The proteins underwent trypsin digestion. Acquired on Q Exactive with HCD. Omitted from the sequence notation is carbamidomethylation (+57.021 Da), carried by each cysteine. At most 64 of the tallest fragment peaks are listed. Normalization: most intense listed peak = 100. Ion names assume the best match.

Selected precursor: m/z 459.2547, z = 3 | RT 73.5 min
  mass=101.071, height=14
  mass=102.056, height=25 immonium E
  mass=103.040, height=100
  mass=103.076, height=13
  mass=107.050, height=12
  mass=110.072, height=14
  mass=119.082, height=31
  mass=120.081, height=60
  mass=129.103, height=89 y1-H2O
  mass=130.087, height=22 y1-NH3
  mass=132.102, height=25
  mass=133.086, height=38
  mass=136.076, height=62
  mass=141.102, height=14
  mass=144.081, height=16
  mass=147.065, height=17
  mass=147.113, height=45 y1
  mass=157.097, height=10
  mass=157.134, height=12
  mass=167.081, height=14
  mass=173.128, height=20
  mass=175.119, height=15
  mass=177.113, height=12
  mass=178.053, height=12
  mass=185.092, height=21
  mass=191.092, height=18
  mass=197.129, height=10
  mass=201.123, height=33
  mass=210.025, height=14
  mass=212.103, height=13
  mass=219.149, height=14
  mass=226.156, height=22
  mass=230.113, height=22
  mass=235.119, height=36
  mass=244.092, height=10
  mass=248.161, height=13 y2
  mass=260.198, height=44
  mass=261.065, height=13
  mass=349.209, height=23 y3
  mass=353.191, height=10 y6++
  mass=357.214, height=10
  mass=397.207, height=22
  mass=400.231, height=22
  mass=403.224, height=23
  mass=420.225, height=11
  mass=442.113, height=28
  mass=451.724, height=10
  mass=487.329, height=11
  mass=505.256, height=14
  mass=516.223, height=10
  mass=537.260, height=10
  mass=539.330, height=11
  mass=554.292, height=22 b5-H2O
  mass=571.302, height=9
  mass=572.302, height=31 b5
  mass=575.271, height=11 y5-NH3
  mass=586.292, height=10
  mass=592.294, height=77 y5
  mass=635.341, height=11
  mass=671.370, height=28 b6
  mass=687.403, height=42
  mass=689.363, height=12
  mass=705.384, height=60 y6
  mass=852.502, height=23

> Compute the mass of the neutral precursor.
1374.742 Da, where the mass equals 3 times (m/z − 1.00728).

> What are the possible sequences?
NKIESVLNETTK, 99%